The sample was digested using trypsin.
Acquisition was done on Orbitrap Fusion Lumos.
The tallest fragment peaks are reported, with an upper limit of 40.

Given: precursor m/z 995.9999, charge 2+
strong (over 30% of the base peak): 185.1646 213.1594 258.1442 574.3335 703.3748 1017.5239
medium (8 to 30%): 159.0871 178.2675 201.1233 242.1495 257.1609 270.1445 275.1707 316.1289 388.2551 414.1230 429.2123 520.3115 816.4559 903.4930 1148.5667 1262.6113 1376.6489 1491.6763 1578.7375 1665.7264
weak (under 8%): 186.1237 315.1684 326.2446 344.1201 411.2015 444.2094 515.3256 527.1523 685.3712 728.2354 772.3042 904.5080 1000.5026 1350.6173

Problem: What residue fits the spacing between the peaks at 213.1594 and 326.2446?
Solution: Delta = 113.0852; match: leucine or isoleucine (L/I) (residue mass 113.0841).

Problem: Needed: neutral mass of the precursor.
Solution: The calculation (m/z − 1.00728) × 2 returns 1989.985 Da.

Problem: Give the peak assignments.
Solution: 275.17 (y2 +QK), 388.26 (y3 +L), 574.33 (y4 +W), 703.37 (y5 +E), 816.46 (y6 +I), 903.49 (y7 +S), 1017.52 (y8 +N), 1148.57 (y9 +M), 1262.61 (y10 +N), 1376.65 (y11 +N), 1491.68 (y12 +N(deam)), 1578.74 (y13 +S), 1665.73 (y14 +S), 213.16 (b2 +IV), 326.24 (b3 +I), 257.16 (y2-H2O), 258.14 (y2-NH3), 685.37 (y5-H2O), 1000.50 (y8-NH3), 185.16 (a2), 201.12 (IS internal), 242.15 (LQ internal), 316.13 (EW internal), 344.12 (N(deam)NN internal), 411.20 (IEW-H2O internal), 429.21 (IEW internal), 444.21 (NSIE internal)

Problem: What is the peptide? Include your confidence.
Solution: IVISSN(deam)NNMNSIEWLQK
Confidence: 0.95

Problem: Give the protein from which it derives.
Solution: Cytochrome c oxidase subunit 1 (Q2TIG8, Cuerna striata), residues 238 to 254.

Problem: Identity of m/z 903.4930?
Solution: The ion y7 accounts for m/z 903.4930: the last 7 residues (SIEWLQK), charge 1+.